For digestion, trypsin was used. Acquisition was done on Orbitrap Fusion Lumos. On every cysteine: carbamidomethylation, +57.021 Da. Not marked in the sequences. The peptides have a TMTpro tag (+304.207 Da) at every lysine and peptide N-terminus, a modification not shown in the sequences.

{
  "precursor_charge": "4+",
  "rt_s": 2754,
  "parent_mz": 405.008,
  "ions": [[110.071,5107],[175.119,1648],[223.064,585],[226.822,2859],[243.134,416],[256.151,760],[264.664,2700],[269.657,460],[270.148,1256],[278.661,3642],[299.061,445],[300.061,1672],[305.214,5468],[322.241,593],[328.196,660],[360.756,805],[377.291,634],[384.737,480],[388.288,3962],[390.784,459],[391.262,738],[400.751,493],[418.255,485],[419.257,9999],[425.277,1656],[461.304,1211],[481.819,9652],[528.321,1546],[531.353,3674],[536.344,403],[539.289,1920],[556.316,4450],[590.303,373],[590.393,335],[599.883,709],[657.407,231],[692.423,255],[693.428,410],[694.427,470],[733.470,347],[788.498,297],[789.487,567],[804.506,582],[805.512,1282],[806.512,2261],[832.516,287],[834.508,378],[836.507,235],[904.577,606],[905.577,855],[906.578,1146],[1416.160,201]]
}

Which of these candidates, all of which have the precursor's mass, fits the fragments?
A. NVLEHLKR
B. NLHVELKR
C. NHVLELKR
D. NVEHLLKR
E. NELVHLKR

Candidate C, NHVLELKR. b and y ions that find a matching peak: 4 for A, 6 for B, 11 for C, 4 for D and 4 for E.

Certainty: 99%
Assigned peaks:
110.071: imm(H)
175.119: y1
243.134: internal-LE
269.657: b2-H2O 2+
270.148: b2-NH3 2+
278.661: b2 2+
305.214: whole tag
328.196: b3 2+
360.756: y3 2+
384.737: b4 2+
391.262: a1
400.751: prec-NH3 4+
419.257: b1
425.277: y4 2+
481.819: y5 2+
528.321: a2
531.353: y6 2+
539.289: b2-NH3
556.316: b2
590.393: y2-NH3
599.883: y7 2+
832.516: y4-NH3